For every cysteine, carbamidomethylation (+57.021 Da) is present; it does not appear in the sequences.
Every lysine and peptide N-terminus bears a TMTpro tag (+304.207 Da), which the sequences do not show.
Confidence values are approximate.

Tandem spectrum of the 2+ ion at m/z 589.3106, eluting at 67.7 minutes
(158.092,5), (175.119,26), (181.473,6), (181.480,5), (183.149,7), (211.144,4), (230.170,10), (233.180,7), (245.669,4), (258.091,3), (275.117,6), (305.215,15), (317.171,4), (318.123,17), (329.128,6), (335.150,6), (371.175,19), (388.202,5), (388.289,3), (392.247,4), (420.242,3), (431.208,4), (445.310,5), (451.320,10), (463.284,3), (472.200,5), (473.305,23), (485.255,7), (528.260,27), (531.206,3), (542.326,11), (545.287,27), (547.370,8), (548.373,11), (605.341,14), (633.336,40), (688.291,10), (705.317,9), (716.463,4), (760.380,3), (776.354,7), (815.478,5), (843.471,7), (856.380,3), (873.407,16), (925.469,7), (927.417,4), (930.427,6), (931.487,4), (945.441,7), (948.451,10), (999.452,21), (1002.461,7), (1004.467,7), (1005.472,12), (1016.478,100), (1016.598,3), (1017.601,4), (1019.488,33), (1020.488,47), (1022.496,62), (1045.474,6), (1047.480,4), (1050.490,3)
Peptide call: PACPLCR 0.98
Modifications: only the fixed ones | Formula: C43[13C]7H85N13[15N]2O13S2 | Calculated monoisotopic mass: 1176.6068 Da | Share of listed intensity explained: 35% | Cleavages seen: 5 of 6 | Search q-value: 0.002 | Measured neutral mass: 1176.607 Da
Fragment annotation: y1 175.119; y2 335.150; y4 545.287; y5 705.317; y6 776.354; b2 473.305; b3 633.336; b5 843.471; y1-NH3 158.092; y2-NH3 318.123; y3-NH3 431.208; y4-NH3 528.260; y5-NH3 688.291; a2 445.310; a3 605.341; a5 815.478; internal ACP 329.128; internal CPL 371.175; internal CPLC 531.206; tag ion 305.215

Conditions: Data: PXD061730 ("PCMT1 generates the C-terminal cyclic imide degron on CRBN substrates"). Species listed for the study: Homo sapiens and Mus musculus. Sample details: run type: fraction series; material: hippocampus; tmt channels: wild type and Crbn knockout mice (4 each); fraction: 10. Digestion enzyme: trypsin. The measurements used Orbitrap Eclipse as the mass spectrometer and HCD for fragmentation.